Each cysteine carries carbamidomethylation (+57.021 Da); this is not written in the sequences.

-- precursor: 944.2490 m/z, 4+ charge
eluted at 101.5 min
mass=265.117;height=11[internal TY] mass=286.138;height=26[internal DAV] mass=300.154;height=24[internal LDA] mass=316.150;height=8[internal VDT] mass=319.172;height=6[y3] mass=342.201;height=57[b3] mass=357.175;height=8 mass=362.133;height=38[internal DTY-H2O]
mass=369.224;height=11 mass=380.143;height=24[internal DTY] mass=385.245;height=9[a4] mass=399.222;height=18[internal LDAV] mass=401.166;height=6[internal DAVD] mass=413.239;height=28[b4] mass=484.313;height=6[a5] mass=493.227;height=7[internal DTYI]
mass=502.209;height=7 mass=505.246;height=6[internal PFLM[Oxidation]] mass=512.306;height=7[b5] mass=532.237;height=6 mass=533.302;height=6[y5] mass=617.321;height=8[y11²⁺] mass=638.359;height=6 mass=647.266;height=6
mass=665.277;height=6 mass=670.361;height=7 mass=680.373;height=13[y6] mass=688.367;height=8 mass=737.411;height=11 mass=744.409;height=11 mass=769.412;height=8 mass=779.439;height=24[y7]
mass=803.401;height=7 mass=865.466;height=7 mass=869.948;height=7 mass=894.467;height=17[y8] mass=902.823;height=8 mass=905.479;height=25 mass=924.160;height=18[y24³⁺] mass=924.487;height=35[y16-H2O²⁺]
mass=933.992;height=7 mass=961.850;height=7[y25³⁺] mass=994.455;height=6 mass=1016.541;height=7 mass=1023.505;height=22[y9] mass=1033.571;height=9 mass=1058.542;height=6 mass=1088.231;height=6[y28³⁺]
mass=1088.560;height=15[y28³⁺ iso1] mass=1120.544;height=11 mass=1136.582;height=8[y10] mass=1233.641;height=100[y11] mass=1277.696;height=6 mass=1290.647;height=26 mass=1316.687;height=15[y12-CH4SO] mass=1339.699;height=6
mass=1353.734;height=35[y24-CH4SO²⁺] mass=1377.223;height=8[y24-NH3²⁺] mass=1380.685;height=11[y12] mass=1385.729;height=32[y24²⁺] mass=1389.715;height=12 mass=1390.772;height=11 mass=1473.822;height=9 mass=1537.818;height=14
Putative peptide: LLDAVDTYIPTPQRPIDKPFLM[Oxidation]PIEDVFTISGR
P(correct): 0.90
Mods: oxidation on M22
Formula: C173H273N41O51S
Share of listed intensity explained: 70%
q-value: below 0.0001
Source protein: Elongation factor Tu (tufB, A0A0K2G9S8)
Residues: 199-231
Taxon: Nitrospira moscoviensis
Neutral mass: 3772.967 Da

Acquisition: Sample from Nitrospira moscoviensis. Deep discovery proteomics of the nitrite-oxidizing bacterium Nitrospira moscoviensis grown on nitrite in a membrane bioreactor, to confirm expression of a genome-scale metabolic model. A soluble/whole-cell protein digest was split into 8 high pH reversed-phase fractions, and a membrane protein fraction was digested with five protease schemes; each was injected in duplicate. The sample: run type: fraction series; strain: M-1; genome: NZ_CP011801.1; material: cells; medium: NOB mineral salts medium with nitrite; setting: membrane bioreactor, steady state; extract: soluble protein fraction, high pH reversed-phase fractionated; fraction: high pH fraction 6. Cleaved with trypsin. Analysis was carried out on Q Exactive.